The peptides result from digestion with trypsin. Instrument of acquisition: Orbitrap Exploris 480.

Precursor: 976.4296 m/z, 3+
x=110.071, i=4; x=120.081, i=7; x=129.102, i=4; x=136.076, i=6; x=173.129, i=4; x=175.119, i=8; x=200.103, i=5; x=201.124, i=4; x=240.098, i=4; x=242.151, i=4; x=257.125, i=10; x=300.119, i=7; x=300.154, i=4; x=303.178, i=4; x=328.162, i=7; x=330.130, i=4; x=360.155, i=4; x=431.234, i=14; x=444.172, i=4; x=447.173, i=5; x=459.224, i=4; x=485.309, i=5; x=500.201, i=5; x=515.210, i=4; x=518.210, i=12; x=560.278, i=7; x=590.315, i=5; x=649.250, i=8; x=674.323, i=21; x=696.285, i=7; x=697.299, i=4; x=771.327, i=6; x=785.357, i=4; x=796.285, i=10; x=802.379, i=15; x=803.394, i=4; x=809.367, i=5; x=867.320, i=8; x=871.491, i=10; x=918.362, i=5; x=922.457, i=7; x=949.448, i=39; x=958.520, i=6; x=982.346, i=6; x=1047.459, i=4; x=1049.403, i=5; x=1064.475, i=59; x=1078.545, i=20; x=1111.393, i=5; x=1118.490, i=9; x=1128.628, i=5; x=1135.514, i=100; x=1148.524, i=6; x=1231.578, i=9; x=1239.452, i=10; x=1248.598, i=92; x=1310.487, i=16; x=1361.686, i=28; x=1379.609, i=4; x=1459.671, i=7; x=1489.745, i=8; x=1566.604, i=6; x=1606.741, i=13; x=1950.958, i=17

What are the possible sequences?
- STEEAMM[Oxidation]ADEQAQQIIADFQNEQQR (prob. 95%)

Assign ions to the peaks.
immonium F 120.08
y1 175.12
internal-QA 200.10
internal-QI 242.15
internal-QQ 257.13
b3-H2O 300.12
internal-IAD 300.15
y2 303.18
internal-QAQ 328.16
internal-EEA 330.13
y3 431.23
internal-ADEQ 444.17
b4 447.17
b5-H2O 500.20
b5 518.21
y4 560.28
b6 649.25
y5 674.32
y6-NH3 785.36
b7 796.29
y6 802.38
b8 867.32
y7 949.45
b9 982.35
y8-NH3 1047.46
y8 1064.48
b10 1111.39
y9-NH3 1118.49
y9 1135.51
y10-NH3 1231.58
b11 1239.45
y10 1248.60
b12 1310.49
y11 1361.69
y12 1489.75
b14 1566.60

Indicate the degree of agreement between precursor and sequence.
The expected m/z is 976.4309, making the error -1.3 ppm.